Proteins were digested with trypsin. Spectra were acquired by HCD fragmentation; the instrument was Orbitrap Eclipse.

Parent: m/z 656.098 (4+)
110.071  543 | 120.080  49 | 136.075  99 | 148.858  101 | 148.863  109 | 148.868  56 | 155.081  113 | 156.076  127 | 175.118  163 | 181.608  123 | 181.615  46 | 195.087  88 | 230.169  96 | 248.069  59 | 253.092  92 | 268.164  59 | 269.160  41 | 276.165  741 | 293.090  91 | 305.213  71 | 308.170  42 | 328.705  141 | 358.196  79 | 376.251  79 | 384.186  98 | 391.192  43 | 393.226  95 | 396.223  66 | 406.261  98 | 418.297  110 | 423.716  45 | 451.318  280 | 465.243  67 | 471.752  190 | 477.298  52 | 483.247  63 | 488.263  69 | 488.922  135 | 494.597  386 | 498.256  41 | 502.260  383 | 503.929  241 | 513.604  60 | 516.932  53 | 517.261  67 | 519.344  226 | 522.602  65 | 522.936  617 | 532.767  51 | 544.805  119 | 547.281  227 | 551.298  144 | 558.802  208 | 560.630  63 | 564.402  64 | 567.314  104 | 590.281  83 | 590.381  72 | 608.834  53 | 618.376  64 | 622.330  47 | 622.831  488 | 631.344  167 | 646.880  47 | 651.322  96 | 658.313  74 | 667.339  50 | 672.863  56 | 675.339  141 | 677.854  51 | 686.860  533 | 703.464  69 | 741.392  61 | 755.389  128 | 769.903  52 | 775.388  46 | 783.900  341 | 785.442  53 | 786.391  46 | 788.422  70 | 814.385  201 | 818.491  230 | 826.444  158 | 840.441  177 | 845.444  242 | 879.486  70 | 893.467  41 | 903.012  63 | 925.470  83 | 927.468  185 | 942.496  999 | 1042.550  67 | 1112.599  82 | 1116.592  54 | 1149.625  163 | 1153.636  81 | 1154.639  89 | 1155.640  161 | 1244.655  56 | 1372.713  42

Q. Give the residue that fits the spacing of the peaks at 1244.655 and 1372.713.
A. The distance between the peaks is 128.058, which fits the residue mass of glutamine (Q), 128.059.

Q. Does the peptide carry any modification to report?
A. Yes, the peptide has a TMTpro tag on the N-terminus and dioxidation on W5.

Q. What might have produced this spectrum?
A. (tmtpro)-TLHEW(diox)LQQHGIPGLQGVDTR 90%

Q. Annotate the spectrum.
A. y9 at 942.496; y2 at 276.165; b10^3 at 522.936; immonium H at 110.071; b8^2 at 686.860; b7^2 at 622.831; b5^2 at 502.260; b10^2 at 783.900; y8 at 845.444; b9^3 at 503.929; y5 at 547.281; b2 at 519.344; b6^2 at 558.802; y9^2 at 471.752; b11^2 at 840.441; y1 at 175.118; b3^2 at 328.705; y6 at 675.339; b9^2 at 755.389; int. PG at 155.081; b1 at 406.261; b4^2 at 393.226; int. HG at 195.087; y9-NH3 at 925.470; y11 at 1112.599; y6-NH3 at 658.313; tag ion at 305.213; y7 at 788.422; int. PGLQ at 396.223; b11^3 at 560.630; int. GIP at 268.164; b7 at 1244.655; b6 at 1116.592; b4 at 785.442; b8-H2O^2 at 677.854; b10-NH3^2 at 775.388; y3 at 391.192; int. HGI at 308.170; b8 at 1372.713

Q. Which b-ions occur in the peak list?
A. b1, b2, b3, b4, b5, b6, b7, b8, b9, b10 and b11.